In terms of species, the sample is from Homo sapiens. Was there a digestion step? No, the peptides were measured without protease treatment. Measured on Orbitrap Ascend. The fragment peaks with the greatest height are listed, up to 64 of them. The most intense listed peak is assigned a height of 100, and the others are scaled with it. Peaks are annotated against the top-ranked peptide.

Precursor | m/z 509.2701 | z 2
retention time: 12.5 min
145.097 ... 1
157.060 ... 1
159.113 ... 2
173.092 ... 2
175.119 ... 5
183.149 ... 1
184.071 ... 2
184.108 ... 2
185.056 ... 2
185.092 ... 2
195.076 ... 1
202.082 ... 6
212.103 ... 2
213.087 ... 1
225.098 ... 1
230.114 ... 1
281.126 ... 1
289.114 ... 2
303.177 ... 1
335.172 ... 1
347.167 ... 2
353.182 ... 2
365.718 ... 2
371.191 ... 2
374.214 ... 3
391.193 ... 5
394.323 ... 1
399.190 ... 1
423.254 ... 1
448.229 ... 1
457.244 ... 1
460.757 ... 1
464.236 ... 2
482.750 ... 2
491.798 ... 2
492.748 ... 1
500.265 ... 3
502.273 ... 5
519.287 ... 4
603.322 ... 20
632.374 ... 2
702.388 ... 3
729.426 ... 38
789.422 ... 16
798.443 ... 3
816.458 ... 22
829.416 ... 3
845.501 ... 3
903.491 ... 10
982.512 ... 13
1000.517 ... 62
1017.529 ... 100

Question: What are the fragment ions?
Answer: 175.119: y1 | 391.193: y3 | 519.287: y4 | 632.374: y5 | 729.426: y6 | 816.458: y7 | 903.491: y8 | 202.082: b2 | 289.114: b3 | 798.443: y7-H2O | 184.071: b2-H2O | 185.056: b2-NH3 | 500.265: p-H2O^2+ | 1017.529: p

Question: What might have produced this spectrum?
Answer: NSSPIKSER
Match confidence: confident

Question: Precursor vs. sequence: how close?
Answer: A theoretical m/z of 509.2698 puts the error at +0.6 ppm.

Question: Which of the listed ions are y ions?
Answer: y1, y3, y4, y5, y6, y7 and y8.